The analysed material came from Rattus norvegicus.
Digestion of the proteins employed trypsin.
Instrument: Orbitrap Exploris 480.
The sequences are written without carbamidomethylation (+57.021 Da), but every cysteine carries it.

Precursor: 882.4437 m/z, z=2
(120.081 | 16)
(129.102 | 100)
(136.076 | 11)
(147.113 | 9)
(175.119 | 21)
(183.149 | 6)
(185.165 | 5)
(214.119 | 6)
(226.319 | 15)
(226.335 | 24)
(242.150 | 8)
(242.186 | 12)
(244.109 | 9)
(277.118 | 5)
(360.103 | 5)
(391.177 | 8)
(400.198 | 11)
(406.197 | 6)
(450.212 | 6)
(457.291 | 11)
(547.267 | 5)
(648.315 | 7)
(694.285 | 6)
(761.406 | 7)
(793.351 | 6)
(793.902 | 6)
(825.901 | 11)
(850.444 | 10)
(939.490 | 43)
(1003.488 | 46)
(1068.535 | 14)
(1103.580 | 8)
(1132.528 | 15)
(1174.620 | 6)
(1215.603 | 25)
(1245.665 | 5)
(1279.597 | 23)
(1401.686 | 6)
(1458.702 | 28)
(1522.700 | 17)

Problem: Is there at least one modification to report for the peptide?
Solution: Yes. Mods: oxidation on M12.

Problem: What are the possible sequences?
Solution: IKGWFEPLVEDM[Oxidation]QR [99%]

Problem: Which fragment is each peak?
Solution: {"y1 +R": 175.119, "y3 +M[Oxidation]Q": 450.212, "y5 +ED": 694.285, "y6 +V": 793.351, "y8 +PL": 1003.488, "y9 +E": 1132.528, "y10 +F": 1279.597, "y12 +GW": 1522.700, "y13++ +K": 825.901, "b2 +IK": 242.186, "b6": 761.406, "y8-CH4SO": 939.490, "y9-CH4SO": 1068.535, "y10-CH4SO": 1215.603, "y11-CH4SO": 1401.686, "y12-CH4SO": 1458.702, "y13-CH4SO++": 793.902, "precursor-CH4SO++": 850.444, "internal GWF": 391.177, "imm. F": 120.081}